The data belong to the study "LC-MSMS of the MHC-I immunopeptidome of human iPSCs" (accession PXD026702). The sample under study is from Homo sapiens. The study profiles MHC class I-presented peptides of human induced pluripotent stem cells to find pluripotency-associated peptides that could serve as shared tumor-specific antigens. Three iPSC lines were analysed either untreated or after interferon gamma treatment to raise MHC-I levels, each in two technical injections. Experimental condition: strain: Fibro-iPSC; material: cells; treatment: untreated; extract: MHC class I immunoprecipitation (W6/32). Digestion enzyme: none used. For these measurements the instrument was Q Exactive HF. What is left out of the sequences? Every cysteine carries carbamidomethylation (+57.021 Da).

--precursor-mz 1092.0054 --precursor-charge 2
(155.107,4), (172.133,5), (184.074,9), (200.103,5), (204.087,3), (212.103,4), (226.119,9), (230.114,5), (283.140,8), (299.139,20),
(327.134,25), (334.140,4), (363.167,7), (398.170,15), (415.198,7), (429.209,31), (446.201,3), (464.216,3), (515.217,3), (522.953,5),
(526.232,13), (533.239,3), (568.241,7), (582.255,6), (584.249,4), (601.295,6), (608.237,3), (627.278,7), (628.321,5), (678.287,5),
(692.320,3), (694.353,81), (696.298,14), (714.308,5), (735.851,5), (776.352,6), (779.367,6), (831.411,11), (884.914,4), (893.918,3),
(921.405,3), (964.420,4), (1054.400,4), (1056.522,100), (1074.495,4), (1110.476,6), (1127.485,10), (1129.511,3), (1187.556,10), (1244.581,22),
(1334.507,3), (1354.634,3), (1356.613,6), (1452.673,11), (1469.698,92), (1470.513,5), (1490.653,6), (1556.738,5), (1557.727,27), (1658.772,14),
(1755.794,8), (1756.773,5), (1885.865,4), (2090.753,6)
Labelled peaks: {"429.209": "y4", "694.353": "y7", "831.411": "y8", "1056.522": "y10", "1187.556": "y11", "1244.581": "y12", "1469.698": "y14", "1556.738": "y15", "327.134": "b2", "398.170": "b3", "526.232": "b4", "627.278": "b5", "714.308": "b6", "1127.485": "b10", "1452.673": "y14-NH3", "884.914": "y17-NH3++", "696.298": "b6-H2O", "921.405": "b8-H2O", "299.139": "a2", "200.103": "internal AQ", "212.103": "internal QT-H2O", "226.119": "internal PQ", "230.114": "internal QT", "283.140": "internal PQG", "363.167": "internal YAQ", "464.216": "internal YAQT", "628.321": "internal PQHPPA"}
Best hit: YYAQTSPQGMPQHPPAPQGQ
Estimated confidence: 99%
Modified residues: none
Formula: C96H139N27O30S
Monoisotopic mass: 2181.9902 Da
Precursor mass error: +2.8 ppm
Matched intensity: 72%
Backbone bonds with an ion: 11 of 19
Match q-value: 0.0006
Protein match: Far upstream element-binding protein 1 (FUBP1, Q96AE4)
Location: 625-644
Precursor neutral mass: 2181.996 Da
Residues whose order the peaks leave open: P7-Q8, P11-Q12, P14-A16, P17-Q20